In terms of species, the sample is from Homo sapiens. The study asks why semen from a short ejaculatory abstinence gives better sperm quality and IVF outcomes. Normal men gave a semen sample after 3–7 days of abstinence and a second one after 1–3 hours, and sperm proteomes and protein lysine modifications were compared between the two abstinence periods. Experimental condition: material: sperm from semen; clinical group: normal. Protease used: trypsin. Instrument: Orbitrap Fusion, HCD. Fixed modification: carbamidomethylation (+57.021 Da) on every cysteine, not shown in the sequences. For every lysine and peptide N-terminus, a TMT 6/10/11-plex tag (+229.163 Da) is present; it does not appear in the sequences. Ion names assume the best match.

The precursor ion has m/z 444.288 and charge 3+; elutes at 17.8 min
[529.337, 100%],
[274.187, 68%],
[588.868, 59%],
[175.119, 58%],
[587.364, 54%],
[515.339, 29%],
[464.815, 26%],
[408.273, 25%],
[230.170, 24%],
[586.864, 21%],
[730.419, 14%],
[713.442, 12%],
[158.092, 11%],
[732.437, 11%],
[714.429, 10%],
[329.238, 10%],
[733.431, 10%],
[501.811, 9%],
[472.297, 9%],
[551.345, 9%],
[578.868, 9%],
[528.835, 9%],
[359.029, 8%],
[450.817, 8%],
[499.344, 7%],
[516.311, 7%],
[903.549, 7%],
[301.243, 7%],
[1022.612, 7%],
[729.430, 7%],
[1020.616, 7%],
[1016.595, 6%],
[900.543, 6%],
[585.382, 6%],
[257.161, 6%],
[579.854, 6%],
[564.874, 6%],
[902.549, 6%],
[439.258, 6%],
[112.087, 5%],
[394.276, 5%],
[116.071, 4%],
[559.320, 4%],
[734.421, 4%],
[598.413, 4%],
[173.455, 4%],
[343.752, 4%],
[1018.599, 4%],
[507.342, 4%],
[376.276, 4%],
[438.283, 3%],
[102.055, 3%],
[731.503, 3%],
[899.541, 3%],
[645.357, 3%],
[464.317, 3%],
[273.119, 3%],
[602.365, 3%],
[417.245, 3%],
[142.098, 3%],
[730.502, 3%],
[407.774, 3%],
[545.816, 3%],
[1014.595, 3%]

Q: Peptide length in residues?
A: The peptide is 7 residues long.

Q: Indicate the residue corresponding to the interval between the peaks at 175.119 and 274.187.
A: The two peaks differ by 99.068; this matches valine (V), residue mass 99.068.

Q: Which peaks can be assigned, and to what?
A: 175.119 [y(1) +R], 274.187 [y(2) +V], 516.311 [y(4) +LE], 645.357 [y(5) +E], 501.811 [y(6) 2+ +K], 329.238 [b(1) +V], 343.752 [b(2) 2+ +K], 408.273 [b(3) 2+ +E], 464.815 [b(4) 2+ +L], 529.337 [b(5) 2+ +E], 578.868 [b(6) 2+ +V], 158.092 [y(1)-NH3], 257.161 [y(2)-NH3], 301.243 [a(1)], 438.283 [precursor-H2O 3+], 729.430 [internal-KELE], 102.055 [E immonium], 112.087 [R-NH3 immonium], 230.170 [intact tag]

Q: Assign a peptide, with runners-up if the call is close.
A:
1. VKELEVR (confidence 99%)

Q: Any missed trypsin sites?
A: Count: 1. Location: after K2.

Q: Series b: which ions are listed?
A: b1, b2, b3, b4, b5 and b6.

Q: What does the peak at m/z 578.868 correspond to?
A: The identity of the m/z 578.868 peak is b(6) 2+: the first 6 residues (VKELEV), charge 2+.

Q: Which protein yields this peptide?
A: NADH dehydrogenase [ubiquinone] 1 beta subcomplex subunit 5, mitochondrial (NDUFB5, O43674), residues 151 to 157 (not unique: other genes encoding it, 1).